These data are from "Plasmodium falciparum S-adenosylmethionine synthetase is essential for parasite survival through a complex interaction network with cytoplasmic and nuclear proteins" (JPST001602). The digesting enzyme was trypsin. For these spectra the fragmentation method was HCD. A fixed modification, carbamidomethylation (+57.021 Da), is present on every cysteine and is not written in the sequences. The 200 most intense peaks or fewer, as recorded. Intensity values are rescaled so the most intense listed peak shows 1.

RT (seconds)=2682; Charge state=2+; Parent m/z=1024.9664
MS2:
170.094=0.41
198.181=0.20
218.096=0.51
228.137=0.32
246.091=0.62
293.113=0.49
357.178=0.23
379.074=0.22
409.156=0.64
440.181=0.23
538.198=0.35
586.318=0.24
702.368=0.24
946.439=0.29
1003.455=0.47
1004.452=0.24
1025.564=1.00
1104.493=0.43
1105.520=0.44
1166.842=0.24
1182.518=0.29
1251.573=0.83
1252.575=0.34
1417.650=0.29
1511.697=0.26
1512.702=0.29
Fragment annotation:
- y4, 586.318
- y7, 946.439
- y8, 1003.455
- y9, 1104.493
- y10, 1251.573
- y12, 1511.697
- b2, 246.091
- b3, 409.156
- b4, 538.198
- a2, 218.096
- internal-YE, 293.113
- internal-YEF, 440.181
- y8 isotope, 1004.452
- y10 isotope, 1252.575
- y12 isotope, 1512.702
Candidates:
- NMYEFIFTGMDNYLYK (near certain, 99%)
Modified residues: none; Formula: C96H133N19O27S2; Error: +6.0 ppm; Backbone bonds with an ion: 8 of 15; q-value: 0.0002; Residues the ladder does not order: N1-M2, F5-I6, M10-N12, Y13-K16